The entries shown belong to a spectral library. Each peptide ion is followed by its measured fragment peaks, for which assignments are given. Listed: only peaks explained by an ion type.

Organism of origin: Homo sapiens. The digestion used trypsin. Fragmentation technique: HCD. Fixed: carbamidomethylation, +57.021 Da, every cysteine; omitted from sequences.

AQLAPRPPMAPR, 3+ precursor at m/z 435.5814
101.072:12 [imm Q]
112.088:45 [imm R-NH3]
157.134:62 [int LA-CO]
158.093:11 [y1-NH3]
172.109:44 [y3++]
175.120:115 [y1]
183.077:490 [b2-NH3]
185.129:30 [int LA]
200.104:935 [b2]
214.156:13 [int QL-CO]
242.151:11 [int QL]
254.162:110 [y2-H2O]
255.146:96 [y2-NH3]
272.173:28 [y2]
296.161:37 [b3-NH3]
313.188:78 [b3]
325.199:36 [y3-H2O]
334.682:11 [y6++]
438.284:63 [int LAPR]
452.747:48 [y8-NH3++]
461.260:232 [y8++]
496.779:303 [y9++]
553.321:1000 [y10++]
554.275:69 [y5-NH3]
571.305:40 [y5]
608.837:150 [y11-NH3++]
650.347:39 [int PRPPMA]
651.333:14 [y6-NH3]
668.358:432 [y6]
904.486:80 [y8-NH3]
945.502:24 [b9-NH3]
Confidence: almost certain, 99%

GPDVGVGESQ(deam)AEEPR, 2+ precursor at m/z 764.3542
127.088:226 [a2]
129.103:17 [int VG-CO]
155.083:222 [b2]
157.098:19 [int VG]
157.110:11 [y1-H2O]
158.093:15 [y1-NH3]
175.120:127 [y1]
213.088:323 [int PD]
214.120:13 [int GVG]
252.099:69 [b3-H2O]
254.163:43 [y2-H2O]
255.147:79 [y2-NH3]
256.168:14 [int VGV]
270.110:1000 [b3]
272.174:867 [y2]
312.157:30 [int PDV]
313.189:13 [int VGVG]
341.184:445 [a4]
351.170:51 [b4-H2O]
369.180:135 [b4]
383.206:20 [y3-H2O]
398.205:68 [a5]
401.217:154 [y3]
408.191:269 [b5-H2O]
426.202:97 [b5]
468.249:11 [int PDVGV]
497.275:102 [a6]
507.263:156 [b6-H2O]
525.272:48 [b6]
530.262:51 [y4]
564.283:37 [b7-H2O]
601.299:221 [y5]
693.323:16 [b8-H2O]
712.325:14 [y6-H2O]
730.343:76 [y6]
817.373:339 [y7]
928.408:36 [y8-H2O]
946.414:119 [y8]
985.430:32 [y9-H2O]
1003.440:998 [y9]
1102.509:216 [y10]
1159.532:666 [y11]
1258.606:39 [y12]
Confidence: almost certain, 99%

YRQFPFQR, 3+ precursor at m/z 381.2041
101.072:17 [imm Q]
112.088:20 [imm R-NH3]
120.082:1000 [imm F]
136.076:169 [imm Y]
157.109:39 [y1-H2O]
158.093:13 [y1-NH3]
175.120:147 [y1]
217.135:20 [int FP-CO]
245.130:23 [int FP]
274.154:12 [y4++]
285.168:10 [y2-H2O]
286.152:53 [y2-NH3]
303.146:83 [b2-NH3]
303.179:177 [y2]
320.173:138 [b2]
373.188:20 [int QFP]
420.237:80 [a3]
433.221:14 [y3-NH3]
448.232:392 [b3]
450.248:418 [y3]
530.275:37 [y4-NH3]
547.301:715 [y4]
567.306:221 [a4]
578.275:52 [b4-NH3]
595.302:315 [b4]
Confidence: almost certain, 99%